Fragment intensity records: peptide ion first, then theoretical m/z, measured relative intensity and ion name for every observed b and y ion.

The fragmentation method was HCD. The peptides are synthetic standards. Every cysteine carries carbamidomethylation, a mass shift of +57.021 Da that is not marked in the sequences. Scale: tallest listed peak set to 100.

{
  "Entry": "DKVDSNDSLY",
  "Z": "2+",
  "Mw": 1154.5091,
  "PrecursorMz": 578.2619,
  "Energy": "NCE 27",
  "peak_list": [[182.0812,100,"y(1)"],[244.1292,3,"b(2)"],[295.1652,11,"y(2)"],[343.1976,3,"b(3)"],[387.6669,2,"b(7)^2"],[431.1829,6,"b(8)^2"],[458.2245,6,"b(4)"],[659.2995,3,"b(6)"],[774.3264,11,"b(7)"],[861.3585,25,"b(8)"],[912.3945,3,"y(8)"],[974.4425,40,"b(9)"]]
}

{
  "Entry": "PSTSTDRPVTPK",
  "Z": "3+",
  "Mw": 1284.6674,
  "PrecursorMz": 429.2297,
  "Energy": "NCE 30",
  "peak_list": [[147.1128,27,"y(1)"],[185.0921,24,"b(2)"],[244.1656,84,"y(2)"],[286.1397,6,"b(3)"],[345.2133,6,"y(3)"],[373.1718,10,"b(4)"],[471.2380,20,"b(9)^2"],[500.7747,19,"y(9)^2"],[521.7618,17,"b(10)^2"],[551.2986,40,"y(10)^2"],[570.2882,7,"b(11)^2"],[594.8146,100,"y(11)^2"],[697.4355,7,"y(6)"],[812.4625,6,"y(7)"],[913.5101,8,"y(8)"],[1000.5422,10,"y(9)"]]
}

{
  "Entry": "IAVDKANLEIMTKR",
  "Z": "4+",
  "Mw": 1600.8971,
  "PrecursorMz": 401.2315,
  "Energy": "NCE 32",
  "peak_list": [[175.1190,62,"y(1)"],[185.1284,19,"b(2)"],[202.6344,3,"y(3)^2"],[268.1547,12,"y(4)^2"],[303.2139,10,"y(2)"],[324.6967,19,"y(5)^2"],[356.7030,2,"b(7)^2"],[389.2180,4,"y(6)^2"],[401.9008,5,"y(10)^3"],[404.2616,56,"y(3)"],[440.2431,9,"y(11)^3"],[445.7600,3,"y(7)^2"],[473.2659,14,"y(12)^3"],[496.9449,14,"y(13)^3"],[502.7815,6,"y(8)^2"],[535.3021,100,"y(4)"],[538.3000,17,"y(9)^2"],[598.3559,2,"b(6)"],[602.3475,22,"y(10)^2"],[648.3862,74,"y(5)"],[659.8610,38,"y(11)^2"],[709.3952,4,"y(12)^2"],[712.3988,17,"b(7)"],[777.4287,28,"y(6)"],[890.5128,7,"y(7)"],[954.5255,3,"b(9)"],[1004.5557,10,"y(8)"],[1075.5929,9,"y(9)"]]
}

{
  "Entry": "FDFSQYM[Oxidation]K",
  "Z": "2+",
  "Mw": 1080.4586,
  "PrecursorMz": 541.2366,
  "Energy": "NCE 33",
  "peak_list": [[147.1128,20,"y(1)"],[263.1026,100,"b(2)"],[294.1482,43,"y(2)"],[410.1889,9,"y(6)^2"],[457.2115,52,"y(3)"],[497.2031,2,"b(4)"],[585.2701,18,"y(4)"],[625.2617,2,"b(5)"],[672.3021,76,"y(5)"],[788.3250,1,"b(6)"],[819.3705,70,"y(6)"],[934.3975,40,"y(7)"]]
}

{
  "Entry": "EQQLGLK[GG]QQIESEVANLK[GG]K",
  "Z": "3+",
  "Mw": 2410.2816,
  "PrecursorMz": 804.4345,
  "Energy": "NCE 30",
  "peak_list": [[147.1128,14,"y(1)"],[258.1085,44,"b(2)"],[386.1670,42,"b(3)"],[389.2507,53,"y(2)"],[456.2509,1,"b(7)^2"],[499.2511,39,"b(4)"],[501.7826,3,"y(8)^2"],[502.3347,27,"y(3)"],[520.2802,4,"b(8)^2"],[556.2725,8,"b(5)"],[566.3038,4,"y(9)^2"],[584.3094,7,"b(9)^2"],[616.3777,52,"y(4)"],[622.8459,5,"y(10)^2"],[640.8515,3,"b(10)^2"],[669.3566,40,"b(6)"],[687.4148,100,"y(5)"],[705.3728,3,"b(11)^2"],[750.9045,4,"y(12)^2"],[786.4832,59,"y(6)"],[871.9734,33,"y(13)^2"],[911.4945,20,"b(7)"],[915.5258,28,"y(7)"],[928.5154,10,"y(14)^2"],[957.0262,53,"y(15)^2"],[1002.5579,87,"y(8)"],[1013.5682,30,"y(16)^2"],[1039.5531,6,"b(8)"],[1077.5975,9,"y(17)^2"],[1131.6005,84,"y(9)"],[1167.6117,5,"b(9)"],[1244.6844,29,"y(10)"],[1280.6957,3,"b(10)"],[1372.7430,12,"y(11)"],[1500.8016,9,"y(12)"]]
}

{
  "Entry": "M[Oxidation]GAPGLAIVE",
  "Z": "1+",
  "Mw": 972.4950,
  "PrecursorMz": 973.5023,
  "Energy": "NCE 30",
  "peak_list": [[205.0641,34,"b(2)"],[247.1288,7,"y(2)"],[276.1013,40,"b(3)"],[373.1540,3,"b(4)"],[430.1755,10,"b(5)"],[431.2500,3,"y(4)"],[543.2595,45,"b(6)"],[614.2966,73,"b(7)"],[698.4083,100,"y(7)"],[727.3807,45,"b(8)"],[769.4454,5,"y(8)"],[826.4492,17,"b(9)"]]
}

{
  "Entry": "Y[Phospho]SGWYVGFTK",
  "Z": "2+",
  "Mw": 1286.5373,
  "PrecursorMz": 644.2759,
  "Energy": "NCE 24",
  "peak_list": [[147.1128,8,"y(1)"],[248.1605,19,"y(2)"],[331.0690,20,"b(2)"],[388.0904,10,"b(3)"],[395.2289,8,"y(3)"],[452.2504,67,"y(4)"],[479.2451,2,"y(8)^2"],[522.7611,2,"y(9)^2"],[551.3188,39,"y(5)"],[574.1697,25,"b(4)"],[714.3821,100,"y(6)"],[737.2331,13,"b(5)"],[836.3015,14,"b(6)"],[893.3229,2,"b(7)"],[900.4614,20,"y(7)"],[957.4828,70,"y(8)"],[1040.3914,6,"b(8)"],[1044.5149,15,"y(9)"],[1141.4391,2,"b(9)"]]
}

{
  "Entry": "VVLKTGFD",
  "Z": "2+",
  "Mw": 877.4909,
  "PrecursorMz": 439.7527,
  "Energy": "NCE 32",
  "peak_list": [[134.0448,11,"y(1)"],[199.1441,34,"b(2)"],[281.1132,23,"y(2)"],[338.1347,3,"y(3)"],[390.2185,1,"y(7)^2"],[439.1823,26,"y(4)"],[567.2773,40,"y(5)"],[598.3923,2,"b(6)"],[680.3614,100,"y(6)"],[779.4298,19,"y(7)"]]
}

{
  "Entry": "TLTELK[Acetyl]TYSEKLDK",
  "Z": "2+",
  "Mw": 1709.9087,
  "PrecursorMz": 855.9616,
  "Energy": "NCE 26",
  "peak_list": [[147.1128,12,"y(1)"],[215.1390,29,"b(2)"],[262.1397,18,"y(2)"],[316.1867,12,"b(3)"],[375.2238,12,"y(3)"],[445.2293,19,"b(4)"],[503.3188,16,"y(4)"],[558.3134,11,"b(5)"],[577.3086,2,"y(9)^2"],[632.3614,7,"y(5)"],[633.8506,15,"y(10)^2"],[698.3719,16,"y(11)^2"],[719.3934,23,"y(6)"],[728.4189,10,"b(6)"],[748.8958,100,"y(12)^2"],[805.4378,9,"y(13)^2"],[829.4666,6,"b(7)"],[882.4567,30,"y(7)"],[983.5044,70,"y(8)"],[1153.6100,63,"y(9)"],[1266.6940,30,"y(10)"],[1395.7366,18,"y(11)"],[1449.7836,11,"b(12)"],[1496.7843,24,"y(12)"],[1564.8104,9,"b(13)"]]
}

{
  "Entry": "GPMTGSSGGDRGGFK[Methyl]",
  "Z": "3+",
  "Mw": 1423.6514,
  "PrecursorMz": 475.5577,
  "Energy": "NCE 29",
  "peak_list": [[155.0815,25,"b(2)"],[161.1284,3,"y(1)"],[286.1220,3,"b(3)"],[289.6741,2,"y(5)^2"],[387.1697,3,"b(4)"],[404.2090,2,"y(8)^2"],[422.2398,2,"y(4)"],[447.7250,7,"y(9)^2"],[491.2411,11,"y(10)^2"],[519.7518,53,"y(11)^2"],[570.2756,100,"y(12)^2"],[578.3409,4,"y(5)"],[635.7959,64,"y(13)^2"],[807.4108,2,"y(8)"],[894.4428,3,"y(9)"],[981.4749,1,"y(10)"],[1038.4963,3,"y(11)"]]
}

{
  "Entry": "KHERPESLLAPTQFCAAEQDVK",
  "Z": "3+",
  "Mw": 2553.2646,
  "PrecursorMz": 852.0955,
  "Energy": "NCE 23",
  "peak_list": [[489.2667,14,"y(4)"],[545.8038,29,"b(9)^2"],[581.3224,100,"b(10)^2"],[697.3245,100,"y(12)^2"],[732.8430,14,"y(13)^2"],[744.4019,29,"b(13)^2"],[760.3835,14,"y(7)"],[817.9361,14,"b(14)^2"],[920.4142,29,"y(8)"],[1067.4827,29,"y(9)"],[1161.6375,71,"b(10)"],[1393.6416,43,"y(12)"]]
}

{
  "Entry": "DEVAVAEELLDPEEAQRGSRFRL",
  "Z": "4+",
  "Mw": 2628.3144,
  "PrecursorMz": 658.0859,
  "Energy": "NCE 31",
  "peak_list": [[132.1019,5,"y(1)"],[245.0768,80,"b(2)"],[344.1452,39,"b(3)"],[415.1823,30,"b(4)"],[482.5918,20,"y(12)^3"],[514.2507,7,"b(5)"],[520.9341,4,"y(13)^3"],[545.8151,2,"y(9)^2"],[558.6288,4,"y(14)^3"],[596.3235,7,"y(15)^3"],[610.3364,3,"y(10)^2"],[639.3376,22,"y(16)^3"],[682.3519,29,"y(17)^3"],[706.0309,100,"y(18)^3"],[723.3840,73,"y(12)^2"],[739.0537,55,"y(19)^3"],[762.7327,86,"y(20)^3"],[780.8975,11,"y(13)^2"],[795.7556,32,"y(21)^3"],[837.4395,12,"y(14)^2"],[893.9816,6,"y(15)^2"],[958.5029,6,"y(16)^2"],[1023.0242,4,"y(17)^2"],[1058.5427,7,"y(18)^2"]]
}